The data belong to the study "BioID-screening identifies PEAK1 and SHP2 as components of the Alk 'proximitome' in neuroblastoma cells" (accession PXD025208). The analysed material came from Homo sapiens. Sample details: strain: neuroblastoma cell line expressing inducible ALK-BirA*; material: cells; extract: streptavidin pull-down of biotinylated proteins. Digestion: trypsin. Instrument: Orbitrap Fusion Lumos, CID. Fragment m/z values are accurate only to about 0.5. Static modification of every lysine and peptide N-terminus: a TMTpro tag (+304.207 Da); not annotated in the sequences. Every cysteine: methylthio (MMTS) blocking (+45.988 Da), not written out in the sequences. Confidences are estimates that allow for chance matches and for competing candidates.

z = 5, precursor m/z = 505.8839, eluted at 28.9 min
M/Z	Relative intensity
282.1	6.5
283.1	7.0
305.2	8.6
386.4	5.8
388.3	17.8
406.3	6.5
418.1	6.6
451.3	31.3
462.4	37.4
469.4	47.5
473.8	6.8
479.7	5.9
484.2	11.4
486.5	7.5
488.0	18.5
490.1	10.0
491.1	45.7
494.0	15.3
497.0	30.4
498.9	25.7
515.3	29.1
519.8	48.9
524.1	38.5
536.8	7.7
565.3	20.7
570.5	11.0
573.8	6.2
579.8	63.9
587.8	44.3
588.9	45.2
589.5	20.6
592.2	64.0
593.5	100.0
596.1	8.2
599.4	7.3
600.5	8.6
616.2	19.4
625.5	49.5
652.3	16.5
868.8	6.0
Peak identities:
451.3: y1
565.3: y2
283.1: y2++
652.3: y3
524.1: y6++
494.0: b7+++
536.8: b8+++
868.8: b9++
625.5: b10+++
Likeliest peptide: KAQREEEQEHSNK
ID confidence: 95%
Other possibilities: none found
Molecular formula: C88[13C]21H180N26[15N]6O35 | Intensity explained: 20% | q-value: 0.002 | Protein: Nucleolar GTP-binding protein 2 (GNL2, Q13823) | Location: 660-672 | Residues the ladder does not order: K1-E7